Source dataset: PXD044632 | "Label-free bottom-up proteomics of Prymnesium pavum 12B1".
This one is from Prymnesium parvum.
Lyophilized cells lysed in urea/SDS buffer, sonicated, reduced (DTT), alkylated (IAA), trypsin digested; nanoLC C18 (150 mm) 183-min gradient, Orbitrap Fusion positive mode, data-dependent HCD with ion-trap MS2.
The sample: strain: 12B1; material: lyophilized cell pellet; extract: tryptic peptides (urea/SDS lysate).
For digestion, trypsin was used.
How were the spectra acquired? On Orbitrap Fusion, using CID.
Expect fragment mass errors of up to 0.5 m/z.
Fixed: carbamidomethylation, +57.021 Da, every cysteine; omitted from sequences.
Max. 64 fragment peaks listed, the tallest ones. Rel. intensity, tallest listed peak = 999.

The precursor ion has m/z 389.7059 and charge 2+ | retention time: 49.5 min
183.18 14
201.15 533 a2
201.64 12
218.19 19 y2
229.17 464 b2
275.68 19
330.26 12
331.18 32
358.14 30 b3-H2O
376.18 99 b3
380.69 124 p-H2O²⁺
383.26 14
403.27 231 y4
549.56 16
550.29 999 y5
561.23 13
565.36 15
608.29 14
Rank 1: DLFGQAK, 0.98
PTMs: none
Theoretical neutral mass: 777.4021 Da
Error: -6.2 ppm
Protein match: AAA+ ATPase domain-containing protein (AB1Y20_018915, A0AB34JR43)
Stretches of unproven order: D1-L2, G4-Q5, A6-K7